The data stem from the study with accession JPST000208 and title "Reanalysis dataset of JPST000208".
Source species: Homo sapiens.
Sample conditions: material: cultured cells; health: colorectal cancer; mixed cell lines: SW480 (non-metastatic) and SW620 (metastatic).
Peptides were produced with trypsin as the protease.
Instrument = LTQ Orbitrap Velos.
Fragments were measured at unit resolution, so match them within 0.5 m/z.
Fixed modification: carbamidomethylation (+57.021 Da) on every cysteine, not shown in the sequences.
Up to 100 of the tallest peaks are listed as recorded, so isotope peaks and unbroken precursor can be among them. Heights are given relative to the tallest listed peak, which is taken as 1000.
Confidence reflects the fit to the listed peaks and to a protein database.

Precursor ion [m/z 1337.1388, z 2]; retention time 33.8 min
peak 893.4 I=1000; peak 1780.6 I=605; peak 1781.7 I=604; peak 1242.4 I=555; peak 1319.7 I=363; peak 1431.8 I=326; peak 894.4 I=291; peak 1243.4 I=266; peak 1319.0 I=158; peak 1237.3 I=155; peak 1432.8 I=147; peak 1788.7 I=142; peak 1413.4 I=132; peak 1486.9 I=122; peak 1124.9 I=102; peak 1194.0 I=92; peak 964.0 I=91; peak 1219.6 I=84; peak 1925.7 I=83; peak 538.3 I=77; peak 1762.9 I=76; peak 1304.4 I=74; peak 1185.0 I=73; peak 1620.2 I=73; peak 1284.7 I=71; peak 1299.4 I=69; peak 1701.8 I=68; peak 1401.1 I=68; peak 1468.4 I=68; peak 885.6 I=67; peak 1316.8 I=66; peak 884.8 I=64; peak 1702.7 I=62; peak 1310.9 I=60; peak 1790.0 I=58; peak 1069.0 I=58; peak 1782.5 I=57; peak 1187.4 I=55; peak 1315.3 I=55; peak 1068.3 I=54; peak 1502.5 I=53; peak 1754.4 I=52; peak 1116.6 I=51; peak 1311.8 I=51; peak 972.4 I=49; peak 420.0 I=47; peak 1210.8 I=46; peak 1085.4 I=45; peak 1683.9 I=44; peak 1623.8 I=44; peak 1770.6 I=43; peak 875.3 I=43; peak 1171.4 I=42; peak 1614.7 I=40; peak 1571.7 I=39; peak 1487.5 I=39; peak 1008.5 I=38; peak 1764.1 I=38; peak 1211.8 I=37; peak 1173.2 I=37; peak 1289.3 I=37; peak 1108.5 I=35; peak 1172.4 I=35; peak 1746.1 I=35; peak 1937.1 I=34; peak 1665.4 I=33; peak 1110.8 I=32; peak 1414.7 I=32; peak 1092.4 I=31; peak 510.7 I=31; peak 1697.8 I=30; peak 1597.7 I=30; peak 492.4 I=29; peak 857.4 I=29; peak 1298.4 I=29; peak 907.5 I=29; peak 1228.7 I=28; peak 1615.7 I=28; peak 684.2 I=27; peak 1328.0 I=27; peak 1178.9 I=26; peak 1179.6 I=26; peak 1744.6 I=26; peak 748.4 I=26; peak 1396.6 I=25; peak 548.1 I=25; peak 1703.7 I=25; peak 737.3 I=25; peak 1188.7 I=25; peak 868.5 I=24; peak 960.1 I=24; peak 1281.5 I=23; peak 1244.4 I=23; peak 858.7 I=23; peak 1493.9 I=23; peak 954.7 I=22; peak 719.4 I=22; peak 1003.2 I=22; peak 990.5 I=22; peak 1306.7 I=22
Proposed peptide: SLSHLPLHSSKEDAYDGVTSENMR
Reliability: firm, 99%
Molecular formula: C112H177N33O41S
Share of listed intensity explained: 63%
Cleavages seen: 16 of 23
Protein's organism: Homo sapiens
Peak identities: 420.0 is y3 | 737.3 is y6 | 893.4 is y8 | 1008.5 is y9 | 1171.4 is y10 | 1242.4 is y11 | 1486.9 is y13 | 1614.7 is y14 | 1701.8 is y15 | 1788.7 is y16 | 1925.7 is y17 | 1124.9 is y20++ | 1194.0 is y21++ | 1237.3 is y22++ | 538.3 is b5 | 748.4 is b7 | 972.4 is b9 | 1316.8 is b12 | 1431.8 is b13 | 1780.6 is b16 | 875.3 is y8-H2O | 1597.7 is y14-NH3 | 1770.6 is y16-H2O | 1413.4 is b13-H2O | 1414.7 is b13-NH3 | 1762.9 is b16-H2O | 857.4 is a8 | 894.4 is y8 iso1 | 1172.4 is y10 iso1 | 1243.4 is y11 iso1 | 1432.8 is b13 iso1 | 1615.7 is y14 iso1 | 1702.7 is y15 iso1 | 1781.7 is b16 iso1